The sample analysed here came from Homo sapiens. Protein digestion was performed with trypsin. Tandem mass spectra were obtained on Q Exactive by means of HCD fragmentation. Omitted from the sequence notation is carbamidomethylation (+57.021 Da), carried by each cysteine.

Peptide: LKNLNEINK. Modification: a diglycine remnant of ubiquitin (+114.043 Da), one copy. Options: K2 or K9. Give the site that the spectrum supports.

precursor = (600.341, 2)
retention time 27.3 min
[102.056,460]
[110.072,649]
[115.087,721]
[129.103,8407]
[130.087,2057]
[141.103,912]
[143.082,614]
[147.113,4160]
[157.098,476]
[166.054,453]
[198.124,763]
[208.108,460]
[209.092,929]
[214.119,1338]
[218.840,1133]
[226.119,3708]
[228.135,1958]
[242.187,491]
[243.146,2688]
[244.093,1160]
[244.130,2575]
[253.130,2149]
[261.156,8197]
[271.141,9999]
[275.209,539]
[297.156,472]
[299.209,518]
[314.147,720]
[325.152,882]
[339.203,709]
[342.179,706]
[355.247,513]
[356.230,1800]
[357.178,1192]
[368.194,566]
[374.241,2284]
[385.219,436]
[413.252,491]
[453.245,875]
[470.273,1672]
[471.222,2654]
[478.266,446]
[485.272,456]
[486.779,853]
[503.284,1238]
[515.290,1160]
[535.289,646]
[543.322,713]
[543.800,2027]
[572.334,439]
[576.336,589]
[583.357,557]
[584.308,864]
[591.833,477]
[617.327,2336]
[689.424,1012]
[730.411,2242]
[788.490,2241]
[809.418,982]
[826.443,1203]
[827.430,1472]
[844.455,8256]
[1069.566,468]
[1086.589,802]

For y1 at 147.113, y3 at 374.241 and y6 at 730.411, K2 gives a match and placement on K9 gives none. The modification lies on K2, hence LK(gg)NLNEINK.

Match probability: 0.99
Fragment matches: immonium E = 102.056, y1-H2O = 129.103, y1-NH3 = 130.087, y1 = 147.113, int(NL) = 228.135, y2-H2O = 243.146, int(NE) = 244.093, y2-NH3 = 244.130, y2 = 261.156, b2-NH3 = 339.203, int(NLN) = 342.179, b2 = 356.230, int(LNE) = 357.178, y3 = 374.241, b3-NH3 = 453.245, b3 = 470.273, int(NLNE) = 471.222, y4-H2O = 485.272, y4 = 503.284, y8-NH3++ = 535.289, y8++ = 543.800, b4 = 583.357, prec-NH3++ = 591.833, y5 = 617.327, y6 = 730.411, b6-NH3 = 809.418, b6 = 826.443, y7-NH3 = 827.430, y7 = 844.455, y8-NH3 = 1069.566, y8 = 1086.589